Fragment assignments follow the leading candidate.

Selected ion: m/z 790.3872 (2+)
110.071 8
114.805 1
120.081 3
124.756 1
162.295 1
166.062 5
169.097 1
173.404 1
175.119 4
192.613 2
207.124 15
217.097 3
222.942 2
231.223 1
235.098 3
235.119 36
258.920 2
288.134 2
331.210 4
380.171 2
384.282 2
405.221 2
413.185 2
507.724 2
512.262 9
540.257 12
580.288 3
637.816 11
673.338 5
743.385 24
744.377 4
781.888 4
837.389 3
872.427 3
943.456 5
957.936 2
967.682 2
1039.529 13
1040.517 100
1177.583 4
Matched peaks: 175.12 = y1, 331.21 = y3, 743.39 = y6, 872.43 = y7, 943.46 = y8, 1040.52 = y9, 1177.58 = y10, 637.82 = y11^2+, 673.34 = y12^2+, 540.26 = b5, 837.39 = b8, 580.29 = y10-18^2+, 217.10 = b2-18, 288.13 = b3-18, 512.26 = a5, 169.10 = AP internal, 207.12 = PH-28 internal, 235.12 = PH internal, 413.19 = Q(deam)PW internal, 110.07 = imm. H, 120.08 = imm. F
Leading candidate: FSAPHPAQ(deam)PWEGVR
Assignment confidence: 99%
Molecular formula: C73H102N20O20
Error: +1.2 ppm
Neutral mass: 1578.760 Da

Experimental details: Sample source (organism): Homo sapiens. The proteins were cleaved with trypsin. Fragmentation method: HCD.